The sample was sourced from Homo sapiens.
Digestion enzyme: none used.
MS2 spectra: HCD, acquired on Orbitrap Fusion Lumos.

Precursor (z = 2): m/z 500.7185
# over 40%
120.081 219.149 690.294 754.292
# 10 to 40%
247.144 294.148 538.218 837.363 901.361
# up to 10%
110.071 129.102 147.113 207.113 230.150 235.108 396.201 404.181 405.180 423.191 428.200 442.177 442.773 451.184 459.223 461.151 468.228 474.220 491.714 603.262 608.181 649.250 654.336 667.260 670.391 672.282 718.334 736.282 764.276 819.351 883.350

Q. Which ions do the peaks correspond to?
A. imm F 120.081, y1-H2O 129.102, y1 147.113, internal-FS-CO 207.113, a2 219.149, y2-CH4SO 230.150, internal-FS 235.108, b2 247.144, y2 294.148, y3-H2O 405.180, y3 423.191, y7-H2O++ 442.177, y7++ 451.184, internal-SEDE 461.151, y4-CH4SO 474.220, precursor-H2O++ 491.714, y4 538.218, y5-CH4SO 603.262, y5-H2O 649.250, y5 667.260, y6-CH4SO 690.294, y6-H2O 736.282, y6 754.292, y7-CH4SO 837.363, y7-H2O 883.350, y7 901.361

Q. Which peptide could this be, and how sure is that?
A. VFSEDEM[Oxidation]K
Certainty: firm, 99%